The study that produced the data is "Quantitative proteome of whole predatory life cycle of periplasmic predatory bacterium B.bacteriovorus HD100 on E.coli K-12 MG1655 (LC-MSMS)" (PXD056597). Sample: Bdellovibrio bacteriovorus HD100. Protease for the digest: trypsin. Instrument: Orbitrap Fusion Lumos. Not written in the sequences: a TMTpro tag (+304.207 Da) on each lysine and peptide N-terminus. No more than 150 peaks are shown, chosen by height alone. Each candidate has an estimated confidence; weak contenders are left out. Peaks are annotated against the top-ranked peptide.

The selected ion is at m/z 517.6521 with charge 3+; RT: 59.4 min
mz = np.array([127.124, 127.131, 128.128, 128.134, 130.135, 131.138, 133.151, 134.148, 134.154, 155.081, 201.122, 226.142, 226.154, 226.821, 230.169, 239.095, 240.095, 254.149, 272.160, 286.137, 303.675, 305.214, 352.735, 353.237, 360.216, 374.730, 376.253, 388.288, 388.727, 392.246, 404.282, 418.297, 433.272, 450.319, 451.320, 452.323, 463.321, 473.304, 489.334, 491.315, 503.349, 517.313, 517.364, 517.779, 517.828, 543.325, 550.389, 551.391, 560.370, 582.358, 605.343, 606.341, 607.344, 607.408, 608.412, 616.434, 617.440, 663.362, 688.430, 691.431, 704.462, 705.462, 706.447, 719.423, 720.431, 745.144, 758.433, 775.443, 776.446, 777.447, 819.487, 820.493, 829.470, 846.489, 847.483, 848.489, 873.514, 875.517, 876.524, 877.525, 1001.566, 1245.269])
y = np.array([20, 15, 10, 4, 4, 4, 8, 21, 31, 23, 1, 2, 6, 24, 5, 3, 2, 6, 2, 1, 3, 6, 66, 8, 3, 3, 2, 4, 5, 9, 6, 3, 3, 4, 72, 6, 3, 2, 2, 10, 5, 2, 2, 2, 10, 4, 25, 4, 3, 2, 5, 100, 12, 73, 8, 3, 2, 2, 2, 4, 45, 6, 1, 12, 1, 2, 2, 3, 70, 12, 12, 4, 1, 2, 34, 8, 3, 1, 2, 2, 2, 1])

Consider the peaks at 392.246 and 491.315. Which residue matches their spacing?
The gap equals 99.069 and corresponds to valine (V), which has a residue mass of 99.068.

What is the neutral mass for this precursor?
1549.934 Da, from (m/z − 1.00728) × 3.

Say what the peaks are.
127.124 reporter ion
127.131 reporter ion
128.128 reporter ion
128.134 reporter ion
130.135 reporter ion
131.138 reporter ion
133.151 reporter ion
134.148 reporter ion
134.154 reporter ion
155.081 internal PG
254.149 internal PGV
286.137 internal DIG
305.214 intact tag
352.735 y4++
353.237 y4++ isotope
392.246 b1
451.320 y1
452.323 y1 isotope
463.321 a2
473.304 y7++
491.315 b2
550.389 y2
551.391 y2 isotope
606.341 b3
607.344 b3 isotope
607.408 y3
608.412 y3 isotope
691.431 a4
704.462 y4
705.462 y4 isotope
719.423 b4
720.431 b4 isotope
758.433 b5-H2O
776.446 b5
777.447 b5 isotope
819.487 a6
820.493 a6 isotope
829.470 b6-H2O
847.483 b6
848.489 b6 isotope
1001.566 b8

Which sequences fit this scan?
SVDIGAPGVK 99%

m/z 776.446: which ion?
The m/z 776.446 peak is b5, meaning the first 5 residues (SVDIG), charge 1+.

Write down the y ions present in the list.
y1, y2, y3, y4 and y7.